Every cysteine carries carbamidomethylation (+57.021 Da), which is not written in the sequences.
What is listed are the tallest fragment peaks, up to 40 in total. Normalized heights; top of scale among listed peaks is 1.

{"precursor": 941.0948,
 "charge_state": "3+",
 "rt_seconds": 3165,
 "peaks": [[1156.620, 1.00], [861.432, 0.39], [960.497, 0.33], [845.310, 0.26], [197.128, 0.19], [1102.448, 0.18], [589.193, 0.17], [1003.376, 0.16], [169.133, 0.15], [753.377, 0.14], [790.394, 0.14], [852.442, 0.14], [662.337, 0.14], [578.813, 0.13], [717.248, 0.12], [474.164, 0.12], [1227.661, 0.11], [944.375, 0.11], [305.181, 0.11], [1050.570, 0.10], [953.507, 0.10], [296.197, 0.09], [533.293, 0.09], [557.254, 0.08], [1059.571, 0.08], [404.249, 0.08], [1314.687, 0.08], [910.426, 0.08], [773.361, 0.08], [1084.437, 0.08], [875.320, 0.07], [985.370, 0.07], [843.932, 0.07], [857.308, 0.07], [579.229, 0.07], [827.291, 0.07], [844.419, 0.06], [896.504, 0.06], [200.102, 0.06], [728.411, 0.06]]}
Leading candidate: SAPSCEDGAQVSSGSSSAPVVAQEEVTGK
How sure: high
Mods: only the fixed ones; Molecular formula: C113H185N33O49S; Theoretical neutral mass: 2820.2720 Da; Precursor mass error: -3.3 ppm; Matched intensity: 73%; From protein: MIF4G domain-containing protein (TGME49_254940, S8GIF7); Neutral mass: 2820.263 Da; Residues whose order the peaks leave open: S1-A9, S12-S16, T27-K29
Labelled peaks: y3 +TGK at 305.18 | y4 +V at 404.25 | y5 +E at 533.29 | y6 +E at 662.34 | y7 +Q at 790.39 | y8 +A at 861.43 | y9 +V at 960.50 | y10 +V at 1059.57 | y11 +P at 1156.62 | y11++ at 578.81 | y12 +A at 1227.66 | y13 +S at 1314.69 | b9 at 875.32 | b10 +Q at 1003.38 | b11 +V at 1102.45 | y7-NH3 at 773.36 | b9-H2O at 857.31 | b10-H2O at 985.37 | b11-H2O at 1084.44 | internal-PV-CO at 169.13 | internal-PV at 197.13 | internal-AQ at 200.10 | internal-PVV at 296.20 | internal-PSCE at 474.16 | internal-PSCED at 589.19

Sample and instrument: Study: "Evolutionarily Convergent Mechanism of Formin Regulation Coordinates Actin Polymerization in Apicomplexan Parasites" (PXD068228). Sample: Toxoplasma gondii ME49. Protein digestion was performed with trypsin. Which instrument? Orbitrap Eclipse.